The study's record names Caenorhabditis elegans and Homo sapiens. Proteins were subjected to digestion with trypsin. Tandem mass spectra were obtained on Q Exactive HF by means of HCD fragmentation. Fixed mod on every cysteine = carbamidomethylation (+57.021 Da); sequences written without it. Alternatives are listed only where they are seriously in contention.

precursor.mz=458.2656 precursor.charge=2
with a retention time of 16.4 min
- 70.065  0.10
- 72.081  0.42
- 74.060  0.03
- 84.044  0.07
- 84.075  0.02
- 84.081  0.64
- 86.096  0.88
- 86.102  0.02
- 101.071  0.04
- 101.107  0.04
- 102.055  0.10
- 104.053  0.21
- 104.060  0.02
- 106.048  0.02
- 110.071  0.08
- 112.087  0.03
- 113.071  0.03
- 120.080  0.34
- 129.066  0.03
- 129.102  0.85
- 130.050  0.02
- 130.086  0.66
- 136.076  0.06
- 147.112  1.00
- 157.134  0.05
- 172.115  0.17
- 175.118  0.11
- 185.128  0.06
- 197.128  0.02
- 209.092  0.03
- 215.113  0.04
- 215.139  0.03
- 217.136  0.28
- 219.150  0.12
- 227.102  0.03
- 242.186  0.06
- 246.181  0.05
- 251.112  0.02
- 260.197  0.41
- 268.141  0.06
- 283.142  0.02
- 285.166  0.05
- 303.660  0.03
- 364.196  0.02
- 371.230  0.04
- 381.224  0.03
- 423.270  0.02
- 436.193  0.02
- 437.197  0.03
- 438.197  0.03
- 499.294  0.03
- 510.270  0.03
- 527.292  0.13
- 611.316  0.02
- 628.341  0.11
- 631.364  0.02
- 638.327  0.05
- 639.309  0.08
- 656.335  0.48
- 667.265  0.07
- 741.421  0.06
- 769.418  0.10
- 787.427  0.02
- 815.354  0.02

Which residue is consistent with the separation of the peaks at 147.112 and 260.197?
The step is 113.085; leucine or isoleucine (L/I) has residue mass 113.084 and matches it.

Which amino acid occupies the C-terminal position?
K = lysine.

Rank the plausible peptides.
QRLEELK
Conf.: strong, 95%

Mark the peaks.
imm E-H2O (84.04), imm K-NH3 (84.08), imm L/I (86.10), a1+ (101.07), imm K (101.11), imm E (102.06), imm R-NH3 (112.09), y1-H2O+ (129.10), y1-NH3+ (130.09), y1+ (147.11), y2-H2O+ (242.19), y2+ (260.20), b2-NH3+ (268.14), b2+ (285.17), y3-H2O+ (371.23), b3-NH3+ (381.22), a4+ (499.29), b4-NH3+ (510.27), b4+ (527.29), a5+ (628.34), y5+ (631.36), b5-H2O+ (638.33), b5-NH3+ (639.31), b5+ (656.34), a6+ (741.42), b6+ (769.42)

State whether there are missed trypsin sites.
Cleavage was missed after R2, for a total of 1.